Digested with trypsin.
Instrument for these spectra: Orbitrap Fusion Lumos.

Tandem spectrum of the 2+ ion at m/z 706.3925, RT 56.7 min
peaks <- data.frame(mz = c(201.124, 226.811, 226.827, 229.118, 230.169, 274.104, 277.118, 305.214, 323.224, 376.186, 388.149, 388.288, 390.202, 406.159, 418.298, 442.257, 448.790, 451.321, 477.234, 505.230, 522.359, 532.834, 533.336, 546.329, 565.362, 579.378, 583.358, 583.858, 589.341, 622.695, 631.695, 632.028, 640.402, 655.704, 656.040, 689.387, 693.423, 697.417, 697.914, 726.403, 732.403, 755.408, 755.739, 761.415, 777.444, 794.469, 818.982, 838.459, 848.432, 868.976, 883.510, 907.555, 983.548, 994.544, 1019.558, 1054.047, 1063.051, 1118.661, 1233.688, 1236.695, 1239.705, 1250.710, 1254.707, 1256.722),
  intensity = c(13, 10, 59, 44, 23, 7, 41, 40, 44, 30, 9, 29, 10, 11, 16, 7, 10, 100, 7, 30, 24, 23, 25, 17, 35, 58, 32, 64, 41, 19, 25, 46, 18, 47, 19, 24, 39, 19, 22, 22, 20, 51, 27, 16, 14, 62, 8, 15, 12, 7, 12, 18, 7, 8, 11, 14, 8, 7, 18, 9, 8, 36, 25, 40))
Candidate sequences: {"VEFEITNGAK[TMTpro]": "very high, 99%"}
Modified residues: a TMTpro tag on K10
Elemental formula: C57[13C]7H103N13[15N]2O20
Theoretical neutral mass: 1410.7679 Da
Mass error: +1.8 ppm
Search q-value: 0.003
Residues whose order the peaks leave open: V1-E2
Peak annotations: 201.12 (a2); 229.12 (b2); 305.21 (intact tag); 376.19 (b3); 388.15 (int(EFE-H2O)); 390.20 (int(FEI)); 406.16 (int(EFE)); 451.32 (y1); 477.23 (a4); 505.23 (b4); 522.36 (y2); 579.38 (y3); 693.42 (y4); 777.44 (y5-NH3); 794.47 (y5); 907.56 (y6)